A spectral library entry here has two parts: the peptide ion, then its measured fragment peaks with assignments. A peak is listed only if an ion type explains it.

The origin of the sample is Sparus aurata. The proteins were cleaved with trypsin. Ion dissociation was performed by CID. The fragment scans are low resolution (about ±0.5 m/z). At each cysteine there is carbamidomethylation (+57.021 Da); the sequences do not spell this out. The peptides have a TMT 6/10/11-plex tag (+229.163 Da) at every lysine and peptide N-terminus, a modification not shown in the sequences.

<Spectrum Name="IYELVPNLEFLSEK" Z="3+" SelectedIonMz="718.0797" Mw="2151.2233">
<mz>780.80 824.29 376.36 847.44 592.43 505.38 653.41 888.82 724.22 644.48 705.53 574.42 848.54 650.95 1300.69 586.45 815.15 487.42</mz>
<intensity>1.00 0.47 0.40 0.39 0.22 0.18 0.16 0.14 0.11 0.08 0.06 0.06 0.05 0.04 0.04 0.03 0.03 0.02</intensity>
<annotation>"b11²⁺" "y12²⁺" "y1" "b5" "y3" "y2" "y9²⁺" "b13²⁺" "b10²⁺" "y9-H2O²⁺" "y4" "y3-H2O" "b5 13C" "b9²⁺" "b9" "b8²⁺" "y12-H2O²⁺" "y2-H2O"</annotation>
</Spectrum>
How sure: 99%

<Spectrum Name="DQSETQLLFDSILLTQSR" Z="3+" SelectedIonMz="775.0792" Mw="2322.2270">
<mz>967.99 916.81 860.33 491.33 794.96 1031.57 1075.21 769.14 390.25 958.99 604.39 803.77 262.11 717.55 586.34 699.50 646.59 473.39 1144.49 372.28 492.32</mz>
<intensity>1.00 0.86 0.53 0.41 0.41 0.37 0.31 0.27 0.22 0.17 0.17 0.17 0.15 0.12 0.11 0.11 0.10 0.08 0.07 0.07 0.05</intensity>
<annotation>"b15²⁺" "b14²⁺" "b13²⁺" "y4" "b12-H2O²⁺" "b7 or b16²⁺" "b17²⁺" "precursor-H2O³⁺" "y3" "b15-H2O²⁺ or b15-NH3²⁺" "y5" "b12²⁺" "y2" "y6" "y5-H2O" "y6-H2O" "b9²⁺" "b2" "b8" "y3-H2O" "y4 13C"</annotation>
</Spectrum>
How sure: 99%

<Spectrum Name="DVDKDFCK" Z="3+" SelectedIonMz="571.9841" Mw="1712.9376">
<mz>516.49 559.41 683.49 578.59 685.49 684.47 536.45 560.40 345.24 376.42 590.13 798.45 670.13 444.44</mz>
<intensity>1.00 0.35 0.26 0.18 0.14 0.09 0.07 0.06 0.06 0.05 0.05 0.04 0.03 0.03</intensity>
<annotation>"b5²⁺" "b3" "y3" "y5²⁺" "y7²⁺" "y3 13C" "y2" "b3 13C" "b1" "y1" "b6²⁺" "y4" "b7²⁺" "b2"</annotation>
</Spectrum>
How sure: 99%